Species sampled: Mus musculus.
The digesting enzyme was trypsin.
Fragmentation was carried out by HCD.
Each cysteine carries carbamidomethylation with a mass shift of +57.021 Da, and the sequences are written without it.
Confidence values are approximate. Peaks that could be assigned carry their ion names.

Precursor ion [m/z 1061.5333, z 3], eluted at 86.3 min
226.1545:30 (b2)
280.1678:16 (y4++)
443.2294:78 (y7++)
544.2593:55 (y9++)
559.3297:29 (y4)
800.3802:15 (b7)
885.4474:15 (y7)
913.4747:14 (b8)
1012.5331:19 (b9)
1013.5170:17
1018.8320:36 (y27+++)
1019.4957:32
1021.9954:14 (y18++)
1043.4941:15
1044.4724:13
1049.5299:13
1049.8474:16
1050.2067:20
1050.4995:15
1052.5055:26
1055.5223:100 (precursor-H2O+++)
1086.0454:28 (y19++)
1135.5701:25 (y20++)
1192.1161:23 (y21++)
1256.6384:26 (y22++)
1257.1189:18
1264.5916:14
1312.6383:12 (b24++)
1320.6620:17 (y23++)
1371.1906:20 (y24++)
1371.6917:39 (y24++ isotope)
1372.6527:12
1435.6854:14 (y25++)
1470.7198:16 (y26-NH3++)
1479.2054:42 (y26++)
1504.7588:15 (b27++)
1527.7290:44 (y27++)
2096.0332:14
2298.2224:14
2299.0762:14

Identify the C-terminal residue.
The residue is arginine (R).

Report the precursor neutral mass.
That works out to 3181.578 Da: (m/z − 1.00728) × 3.

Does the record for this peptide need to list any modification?
Nope.

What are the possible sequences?
KPSETQELVQQVLSLATQDSDNPDLRDR, probability 99%